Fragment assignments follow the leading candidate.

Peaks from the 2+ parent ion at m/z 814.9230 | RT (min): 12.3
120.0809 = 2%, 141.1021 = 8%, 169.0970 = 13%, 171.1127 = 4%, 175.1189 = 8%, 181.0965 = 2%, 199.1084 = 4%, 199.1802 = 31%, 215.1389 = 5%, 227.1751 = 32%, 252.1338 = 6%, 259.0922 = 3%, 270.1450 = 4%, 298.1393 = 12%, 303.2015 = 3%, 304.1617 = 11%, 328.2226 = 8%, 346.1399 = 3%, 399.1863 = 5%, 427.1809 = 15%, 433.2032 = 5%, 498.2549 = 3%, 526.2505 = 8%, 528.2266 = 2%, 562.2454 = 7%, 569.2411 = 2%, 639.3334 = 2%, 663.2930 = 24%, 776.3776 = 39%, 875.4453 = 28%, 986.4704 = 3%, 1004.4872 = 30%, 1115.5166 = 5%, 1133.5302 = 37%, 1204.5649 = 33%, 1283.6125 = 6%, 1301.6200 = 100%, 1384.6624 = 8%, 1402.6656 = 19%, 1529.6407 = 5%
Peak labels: 175.1189 [y1]; 304.1617 [y2]; 433.2032 [y3]; 562.2454 [y4]; 663.2930 [y5]; 776.3776 [y6]; 875.4453 [y7]; 1004.4872 [y8]; 1133.5302 [y9]; 1204.5649 [y10]; 1301.6200 [y11]; 1402.6656 [y12]; 227.1751 [b2]; 328.2226 [b3]; 986.4704 [y8-18]; 1115.5166 [y9-18]; 1283.6125 [y11-18]; 1384.6624 [y12-18]; 199.1802 [a2]; 141.1021 [internal PA-28]; 169.0970 [internal PA]; 171.1127 [internal TP-28]; 181.0965 [internal TP-18]; 199.1084 [internal TP]; 215.1389 [internal LT]; 252.1338 [internal TPA-18]; 259.0922 [internal EE]; 270.1450 [internal TPA]; 298.1393 [internal PAE]; 399.1863 [internal TPAE]; 427.1809 [internal PAEE]; 526.2505 [internal PAEEV]; 639.3334 [internal PAEEVL]
Possible peptides:
* LLTPAEEVLTEEER (0.99)
PTMs: none
Elemental formula: C70H117N17O27
Calculated monoisotopic mass: 1627.8305 Da
Precursor mass error: +0.6 ppm
Intensity explained: 96%
Bonds covered: 12 of 13
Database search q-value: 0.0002
Neutral mass: 1627.831 Da
Residues the ladder does not order: none

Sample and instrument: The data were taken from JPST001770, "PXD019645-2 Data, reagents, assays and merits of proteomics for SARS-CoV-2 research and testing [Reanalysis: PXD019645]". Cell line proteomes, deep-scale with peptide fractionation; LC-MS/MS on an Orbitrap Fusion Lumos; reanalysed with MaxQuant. Proteins were proteolysed with trypsin. The instrument in this experiment was Orbitrap Fusion Lumos.